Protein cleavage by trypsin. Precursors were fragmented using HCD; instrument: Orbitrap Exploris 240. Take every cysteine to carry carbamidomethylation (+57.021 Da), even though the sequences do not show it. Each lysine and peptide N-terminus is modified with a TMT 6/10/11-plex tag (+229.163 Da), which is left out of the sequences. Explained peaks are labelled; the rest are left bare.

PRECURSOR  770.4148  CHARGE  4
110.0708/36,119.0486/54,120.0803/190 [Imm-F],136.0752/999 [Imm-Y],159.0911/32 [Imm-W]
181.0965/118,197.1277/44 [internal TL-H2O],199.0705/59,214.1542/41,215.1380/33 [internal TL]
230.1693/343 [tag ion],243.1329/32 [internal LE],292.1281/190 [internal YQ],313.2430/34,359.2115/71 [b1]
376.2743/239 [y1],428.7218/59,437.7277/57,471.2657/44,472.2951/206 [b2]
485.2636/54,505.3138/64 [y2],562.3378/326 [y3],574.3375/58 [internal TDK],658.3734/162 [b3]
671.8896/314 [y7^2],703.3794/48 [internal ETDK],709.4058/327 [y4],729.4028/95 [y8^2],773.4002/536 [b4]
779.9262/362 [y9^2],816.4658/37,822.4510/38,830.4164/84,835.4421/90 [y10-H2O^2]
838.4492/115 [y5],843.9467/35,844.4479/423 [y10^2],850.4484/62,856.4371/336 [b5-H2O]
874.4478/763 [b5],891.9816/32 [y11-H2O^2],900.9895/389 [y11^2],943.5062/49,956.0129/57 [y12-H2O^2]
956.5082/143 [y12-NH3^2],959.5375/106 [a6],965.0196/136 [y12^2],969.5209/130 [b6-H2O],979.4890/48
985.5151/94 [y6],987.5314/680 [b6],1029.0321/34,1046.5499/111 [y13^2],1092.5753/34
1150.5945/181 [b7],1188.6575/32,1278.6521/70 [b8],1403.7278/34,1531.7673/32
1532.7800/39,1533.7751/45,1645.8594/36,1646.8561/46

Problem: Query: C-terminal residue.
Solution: Lysine (K)

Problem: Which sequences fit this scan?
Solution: ELWDTLYQLETDKFEFGEK, 99%